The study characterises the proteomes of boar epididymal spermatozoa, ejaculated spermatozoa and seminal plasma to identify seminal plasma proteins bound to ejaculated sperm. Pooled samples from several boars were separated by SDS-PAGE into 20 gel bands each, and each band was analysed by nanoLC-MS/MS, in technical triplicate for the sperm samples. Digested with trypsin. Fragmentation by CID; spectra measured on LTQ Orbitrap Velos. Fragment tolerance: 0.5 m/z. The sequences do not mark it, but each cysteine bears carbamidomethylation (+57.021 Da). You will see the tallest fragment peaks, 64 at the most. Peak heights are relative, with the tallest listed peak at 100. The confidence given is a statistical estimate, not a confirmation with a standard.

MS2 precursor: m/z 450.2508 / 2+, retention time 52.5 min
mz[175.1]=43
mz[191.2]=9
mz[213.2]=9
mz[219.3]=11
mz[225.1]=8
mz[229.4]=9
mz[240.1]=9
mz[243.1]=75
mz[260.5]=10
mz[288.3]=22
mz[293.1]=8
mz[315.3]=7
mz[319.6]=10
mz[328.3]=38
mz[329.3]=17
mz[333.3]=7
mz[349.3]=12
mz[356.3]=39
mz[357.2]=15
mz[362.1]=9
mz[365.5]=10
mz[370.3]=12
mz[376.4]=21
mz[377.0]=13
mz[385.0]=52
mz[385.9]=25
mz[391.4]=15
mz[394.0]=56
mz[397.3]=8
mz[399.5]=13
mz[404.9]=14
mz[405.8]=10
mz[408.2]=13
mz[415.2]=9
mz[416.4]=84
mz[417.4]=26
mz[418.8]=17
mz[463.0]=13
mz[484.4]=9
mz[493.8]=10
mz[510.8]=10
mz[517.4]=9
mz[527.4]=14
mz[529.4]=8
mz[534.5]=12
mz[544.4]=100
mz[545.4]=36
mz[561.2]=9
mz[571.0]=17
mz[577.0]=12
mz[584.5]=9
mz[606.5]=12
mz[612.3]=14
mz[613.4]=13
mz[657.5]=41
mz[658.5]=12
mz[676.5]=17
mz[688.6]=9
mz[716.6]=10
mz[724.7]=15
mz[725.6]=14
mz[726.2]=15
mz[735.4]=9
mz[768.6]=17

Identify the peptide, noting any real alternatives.
EEPQKLR
Chance of being right: 90%
Competing matches: nothing close

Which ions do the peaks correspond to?
175.1 y1+
288.3 y2+
416.4 y3+
544.4 y4+
356.3 b3+
484.4 b4+
612.3 b5+
328.3 a3+
417.4 y3+ M+1
545.4 y4+ M+1

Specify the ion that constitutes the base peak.
The ion at m/z 544.4 is y4+, corresponding to the last 4 residues (QKLR), charge 1+.